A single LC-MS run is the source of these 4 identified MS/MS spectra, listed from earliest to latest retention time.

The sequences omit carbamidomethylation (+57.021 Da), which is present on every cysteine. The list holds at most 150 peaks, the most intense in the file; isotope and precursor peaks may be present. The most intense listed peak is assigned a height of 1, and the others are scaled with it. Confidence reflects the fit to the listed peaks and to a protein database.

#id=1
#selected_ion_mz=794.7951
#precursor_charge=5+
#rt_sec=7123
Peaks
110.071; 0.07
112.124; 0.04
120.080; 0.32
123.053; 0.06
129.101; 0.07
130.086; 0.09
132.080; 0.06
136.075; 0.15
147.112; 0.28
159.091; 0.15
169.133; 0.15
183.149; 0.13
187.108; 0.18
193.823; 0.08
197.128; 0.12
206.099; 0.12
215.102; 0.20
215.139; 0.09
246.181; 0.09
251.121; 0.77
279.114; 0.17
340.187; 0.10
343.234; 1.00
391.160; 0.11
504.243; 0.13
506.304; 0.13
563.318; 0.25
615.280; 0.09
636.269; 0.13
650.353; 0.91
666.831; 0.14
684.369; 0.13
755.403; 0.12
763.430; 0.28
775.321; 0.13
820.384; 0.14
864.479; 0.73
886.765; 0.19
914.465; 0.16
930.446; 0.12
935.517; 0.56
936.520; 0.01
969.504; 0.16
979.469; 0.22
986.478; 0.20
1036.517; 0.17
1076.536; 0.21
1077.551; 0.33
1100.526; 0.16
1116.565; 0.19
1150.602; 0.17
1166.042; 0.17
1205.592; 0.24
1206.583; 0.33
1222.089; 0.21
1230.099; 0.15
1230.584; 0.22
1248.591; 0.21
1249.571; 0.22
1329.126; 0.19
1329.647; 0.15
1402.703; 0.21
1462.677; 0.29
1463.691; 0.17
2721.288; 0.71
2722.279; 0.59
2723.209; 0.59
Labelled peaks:
Imm-H: 110.071
Imm-F: 120.080
y1-H2O+: 129.101
y1-NH3+: 130.086
Imm-Y: 136.075
y1+: 147.112
int PV-CO: 169.133
int DV-CO: 187.108
int PV: 197.128
int DV: 215.102
int TL: 215.139
y2+: 246.181
a2+: 251.121
b2+: 279.114
y3+: 343.234
int AGFD: 391.160
y4+: 506.304
y5+: 563.318
y6+: 650.353
y7+: 763.430
b7+: 775.321
b22+++: 820.384
y8+: 864.479
y9+: 935.517
y9+ 13C: 936.520
b17++: 979.469
b20++: 1166.042
b22++: 1230.099
b24+: 2721.288
b24+ 13C: 2722.279
Best candidate: MFSTGNHPVEM(+15.99)LLPLHHLMEAGFDVDVATLSGYPVK as its M+1 isotope
Reliability: good, 85%
Other contenders: something unlisted, speculative, 15%
Residues the ladder does not order: M1-F2, S3-H7, P8-H17, L18-E20, A21-G22, F23-D24, V25-V27

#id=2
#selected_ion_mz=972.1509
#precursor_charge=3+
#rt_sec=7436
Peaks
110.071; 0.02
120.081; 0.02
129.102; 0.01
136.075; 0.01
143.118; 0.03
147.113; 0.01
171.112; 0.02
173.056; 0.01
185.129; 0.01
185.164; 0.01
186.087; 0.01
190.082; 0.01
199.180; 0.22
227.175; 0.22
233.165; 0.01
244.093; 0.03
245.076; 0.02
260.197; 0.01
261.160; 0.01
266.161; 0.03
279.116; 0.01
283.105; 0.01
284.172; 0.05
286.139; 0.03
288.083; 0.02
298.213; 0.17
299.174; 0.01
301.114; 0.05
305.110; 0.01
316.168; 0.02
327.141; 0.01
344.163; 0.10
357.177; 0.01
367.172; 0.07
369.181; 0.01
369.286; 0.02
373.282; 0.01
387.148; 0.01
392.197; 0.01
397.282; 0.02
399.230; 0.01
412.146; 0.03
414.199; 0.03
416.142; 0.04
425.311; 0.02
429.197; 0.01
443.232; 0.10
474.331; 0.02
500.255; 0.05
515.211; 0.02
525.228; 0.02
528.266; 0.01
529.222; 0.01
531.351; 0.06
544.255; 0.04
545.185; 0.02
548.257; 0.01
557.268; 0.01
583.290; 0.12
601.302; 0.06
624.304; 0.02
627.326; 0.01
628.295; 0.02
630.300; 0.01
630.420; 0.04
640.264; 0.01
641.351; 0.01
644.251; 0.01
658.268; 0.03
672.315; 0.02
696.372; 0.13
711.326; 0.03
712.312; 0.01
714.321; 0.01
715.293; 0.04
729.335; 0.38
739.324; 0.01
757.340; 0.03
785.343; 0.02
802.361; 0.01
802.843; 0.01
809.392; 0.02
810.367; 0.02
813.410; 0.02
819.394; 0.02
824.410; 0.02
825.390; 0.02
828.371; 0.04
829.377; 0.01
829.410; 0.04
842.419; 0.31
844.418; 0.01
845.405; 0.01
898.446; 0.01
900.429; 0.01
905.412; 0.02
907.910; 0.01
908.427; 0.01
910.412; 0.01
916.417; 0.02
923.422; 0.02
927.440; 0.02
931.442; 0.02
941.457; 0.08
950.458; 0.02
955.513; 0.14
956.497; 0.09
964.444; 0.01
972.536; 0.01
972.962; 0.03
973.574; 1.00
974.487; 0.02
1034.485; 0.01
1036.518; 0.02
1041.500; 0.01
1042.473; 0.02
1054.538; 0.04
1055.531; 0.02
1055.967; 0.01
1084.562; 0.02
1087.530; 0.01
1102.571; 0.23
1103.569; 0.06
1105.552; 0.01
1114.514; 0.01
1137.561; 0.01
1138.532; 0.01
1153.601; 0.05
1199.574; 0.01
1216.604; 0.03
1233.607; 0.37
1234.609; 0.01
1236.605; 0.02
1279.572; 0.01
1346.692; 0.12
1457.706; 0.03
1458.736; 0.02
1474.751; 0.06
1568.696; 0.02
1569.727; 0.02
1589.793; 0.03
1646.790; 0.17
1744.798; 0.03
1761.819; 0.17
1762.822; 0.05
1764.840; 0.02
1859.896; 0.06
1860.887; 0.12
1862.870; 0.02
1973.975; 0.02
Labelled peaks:
Imm-H: 110.071
Imm-F: 120.081
y1-H2O+: 129.102
int AV-CO: 143.118
y1+: 147.113
int AV: 171.112
int N(+0.98)G: 173.056
int IA: 185.129
int GQ: 186.087
a2+: 199.180
b2+: 227.175
int FI-CO: 233.165
int DQ: 244.093
int DE: 245.076
int FI: 261.160
y2-H2O+: 266.161
int MF: 279.116
y2+: 284.172
int AVD: 286.139
int DGD: 288.083
b3+: 298.213
int N(+0.98)GQ: 301.114
int DQI: 357.177
a4+: 369.286
int VDGD: 387.148
int IMF: 392.197
b4+: 397.282
int N(+0.98)GQI: 414.199
int DGDQ: 416.142
y4+: 544.255
b6+: 641.351
y5+: 672.315
y6-H2O+: 711.326
y6-NH3+: 712.312
y6+: 729.335
b8+: 813.410
y7-H2O+: 824.410
y7-NH3+: 825.390
y7+: 842.419
b9+: 941.457
y8+: 955.513
b10-H2O+: 1036.518
b10+: 1054.538
y9-H2O+: 1084.562
y9+: 1102.571
y9+ 13C: 1103.569
y20++: 1137.561
b11+: 1153.601
y10-NH3+: 1216.604
y10+: 1233.607
y10+ 13C: 1234.609
y11+: 1346.692
y12-NH3+: 1457.706
y12+: 1474.751
y13+: 1589.793
y14+: 1646.790
y15-NH3+: 1744.798
y15+: 1761.819
y15+ 13C: 1762.822
y16+: 1860.887
y17+: 1973.975
Best candidate: IIAVDEN(+0.98)GQIVDGDQIMFIIGQEMHK
Reliability: good, 90%
Residues the ladder does not order: D5-E6, N7-G8, E23-M24

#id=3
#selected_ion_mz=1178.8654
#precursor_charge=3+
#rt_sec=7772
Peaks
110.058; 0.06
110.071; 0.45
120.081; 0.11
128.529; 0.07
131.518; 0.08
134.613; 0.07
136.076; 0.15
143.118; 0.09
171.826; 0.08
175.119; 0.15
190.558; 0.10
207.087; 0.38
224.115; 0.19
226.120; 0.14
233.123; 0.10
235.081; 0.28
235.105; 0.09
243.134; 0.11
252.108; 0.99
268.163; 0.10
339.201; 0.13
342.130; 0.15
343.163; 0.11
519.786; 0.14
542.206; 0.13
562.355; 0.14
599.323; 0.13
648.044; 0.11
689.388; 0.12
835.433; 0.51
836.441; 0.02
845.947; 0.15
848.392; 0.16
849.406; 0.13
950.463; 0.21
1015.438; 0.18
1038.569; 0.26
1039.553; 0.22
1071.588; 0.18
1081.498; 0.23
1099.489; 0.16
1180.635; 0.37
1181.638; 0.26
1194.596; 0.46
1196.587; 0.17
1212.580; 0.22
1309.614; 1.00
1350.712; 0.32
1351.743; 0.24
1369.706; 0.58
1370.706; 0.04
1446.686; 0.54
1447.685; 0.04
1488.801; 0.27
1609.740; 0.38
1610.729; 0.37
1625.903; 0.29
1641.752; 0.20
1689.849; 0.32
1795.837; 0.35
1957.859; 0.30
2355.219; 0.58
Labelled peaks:
Imm-H: 110.071
Imm-F: 120.081
Imm-Y: 136.076
y1+: 175.119
a2+: 224.115
b2-NH3+: 235.081
int IE: 243.134
b2+: 252.108
y7+: 835.433
y7+ 13C: 836.441
y8+: 950.463
y17++: 1015.438
y9+: 1081.498
b9+: 1099.489
y10+: 1194.596
b10+: 1212.580
y11+: 1309.614
y12+: 1446.686
y12+ 13C: 1447.685
y13+: 1609.740
y13+ 13C: 1610.729
y27++: 1641.752
y15+: 1795.837
Best candidate: HNPEFTMIELYEAYADYHDIMDLTESMVR as its M+1 isotope
Reliability: good, 90%
Residues the ladder does not order: H1-N2, P3-E9, Y11-E12, A13-Y14, A15-D16, L23-V28

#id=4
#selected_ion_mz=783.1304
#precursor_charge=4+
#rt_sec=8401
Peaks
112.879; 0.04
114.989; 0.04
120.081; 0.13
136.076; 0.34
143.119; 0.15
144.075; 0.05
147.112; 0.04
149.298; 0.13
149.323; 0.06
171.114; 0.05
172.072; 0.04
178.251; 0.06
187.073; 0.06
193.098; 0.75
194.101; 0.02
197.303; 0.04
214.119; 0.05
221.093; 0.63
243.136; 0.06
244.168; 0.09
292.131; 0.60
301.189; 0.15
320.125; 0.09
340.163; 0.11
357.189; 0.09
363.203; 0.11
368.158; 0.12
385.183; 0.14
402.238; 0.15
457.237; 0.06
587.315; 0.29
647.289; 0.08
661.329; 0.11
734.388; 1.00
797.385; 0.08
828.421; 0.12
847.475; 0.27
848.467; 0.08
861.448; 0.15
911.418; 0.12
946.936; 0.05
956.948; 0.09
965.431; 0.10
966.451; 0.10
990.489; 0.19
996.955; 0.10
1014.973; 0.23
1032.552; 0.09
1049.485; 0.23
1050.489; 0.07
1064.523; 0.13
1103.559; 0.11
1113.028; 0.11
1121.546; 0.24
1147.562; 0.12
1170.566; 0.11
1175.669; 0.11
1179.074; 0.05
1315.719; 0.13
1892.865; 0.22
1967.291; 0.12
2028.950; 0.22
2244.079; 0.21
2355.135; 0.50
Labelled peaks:
Imm-F: 120.081
Imm-Y: 136.076
int AV-CO: 143.119
y1+: 147.112
int AV: 171.114
int GN: 172.072
int AD: 187.073
a2+: 193.098
a2+ 13C: 194.101
int NV: 214.119
b2+: 221.093
y2+: 244.168
b3+: 292.131
y3+: 301.189
y4+: 402.238
y6+: 587.315
y7+: 734.388
y8+: 847.475
y18-NH3++: 956.948
y18++: 965.431
y19++: 1014.973
y10+: 1032.552
y20++: 1064.523
y21-NH3++: 1113.028
y21++: 1121.546
y11+: 1147.562
y19+: 2028.950
y22+: 2355.135
Best candidate: GYAVGGGNVLNVVCDLTIAADNAIFGQTGPK + a calcium ion in place of two protons (+37.947 Da) (site open)
Reliability: good, 90%

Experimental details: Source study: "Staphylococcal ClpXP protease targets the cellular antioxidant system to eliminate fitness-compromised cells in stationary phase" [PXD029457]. Organism(s): Staphylococcus aureus. The enzyme used for digestion was trypsin. The instrument was Orbitrap Fusion Lumos.